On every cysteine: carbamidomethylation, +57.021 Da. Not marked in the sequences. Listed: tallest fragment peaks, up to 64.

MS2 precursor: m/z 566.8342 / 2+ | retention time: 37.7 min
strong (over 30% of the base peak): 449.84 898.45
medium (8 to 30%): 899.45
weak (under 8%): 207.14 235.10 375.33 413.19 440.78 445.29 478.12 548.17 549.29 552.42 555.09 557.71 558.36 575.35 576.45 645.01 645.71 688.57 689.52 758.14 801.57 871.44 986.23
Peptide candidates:
1. SFPLLSLLDK - 0.99
Modifications: none | Share of listed intensity explained: 86% | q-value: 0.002 | Measured neutral mass: 1131.654 Da
Assignments: 207.14 a2; 235.10 b2; 440.78 y8-H2O++; 449.84 y8++; 557.71 p-H2O++; 575.35 y5; 576.45 y5 iso1; 688.57 y6; 689.52 y6 iso1; 898.45 y8; 899.45 y8 iso1

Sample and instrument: enzyme=trypsin. Spectra were acquired by CID fragmentation; the instrument was LTQ Orbitrap. The fragment scans are low resolution (about ±0.5 m/z).